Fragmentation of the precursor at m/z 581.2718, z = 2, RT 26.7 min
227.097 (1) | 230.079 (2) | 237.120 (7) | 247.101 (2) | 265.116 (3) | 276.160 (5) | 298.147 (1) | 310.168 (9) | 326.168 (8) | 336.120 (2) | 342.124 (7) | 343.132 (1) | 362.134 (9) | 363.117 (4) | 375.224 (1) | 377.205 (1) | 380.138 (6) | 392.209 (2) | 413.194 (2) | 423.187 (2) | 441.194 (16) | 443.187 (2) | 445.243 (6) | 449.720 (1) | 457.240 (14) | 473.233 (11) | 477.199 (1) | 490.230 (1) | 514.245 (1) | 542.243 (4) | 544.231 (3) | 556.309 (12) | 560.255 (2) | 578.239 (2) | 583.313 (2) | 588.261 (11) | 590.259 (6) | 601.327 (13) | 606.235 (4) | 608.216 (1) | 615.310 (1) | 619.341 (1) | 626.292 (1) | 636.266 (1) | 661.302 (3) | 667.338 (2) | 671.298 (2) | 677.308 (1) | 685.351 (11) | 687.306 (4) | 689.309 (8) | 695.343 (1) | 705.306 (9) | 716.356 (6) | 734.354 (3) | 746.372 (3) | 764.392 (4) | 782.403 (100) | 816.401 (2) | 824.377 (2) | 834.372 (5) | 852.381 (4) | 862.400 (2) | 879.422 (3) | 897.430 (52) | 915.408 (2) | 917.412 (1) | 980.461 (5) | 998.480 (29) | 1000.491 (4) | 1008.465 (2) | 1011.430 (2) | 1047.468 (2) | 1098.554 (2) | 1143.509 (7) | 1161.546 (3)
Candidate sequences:
1. YTDPEVFKY 99%
Modifications: none
Elemental formula: C56H76N10O17
Share of listed intensity explained: 75%
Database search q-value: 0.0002
Source protein: Prostacyclin synthase (PTGIS, Q16647)
Location: 398-406
Species: Homo sapiens
Observed mass: 1160.529 Da
Order not fixed by the main ion series: none
Fragment ions:
227.10,PE internal
237.12,a2
247.10,b2-H2O
265.12,b2
310.17,y2
326.17,PEV internal
342.12,DPE internal
343.13,DPE internal iso1
362.13,b3-H2O
380.14,b3
441.19,DPEV internal
457.24,y3
473.23,PEVF internal
477.20,b4
556.31,y4
578.24,a5
601.33,PEVFK internal
606.24,b5
667.34,y5-H2O
677.31,a6
685.35,y5
687.31,b6-H2O
705.31,b6
764.39,y6-H2O
782.40,y6
824.38,a7
834.37,b7-H2O
852.38,b7
879.42,y7-H2O
897.43,y7
980.46,b8
998.48,y8
1161.55,precursor

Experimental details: The origin of the sample is Homo sapiens. Sample details: material: pleural effusion cells; clinical group: epithelioid malignant pleural mesothelioma; extract: HLA class I peptides (W6/32 immunoprecipitation). Which protease was used? None; the peptides were measured undigested. Mass spectrometer used: Bruker Daltonics timsTOF series.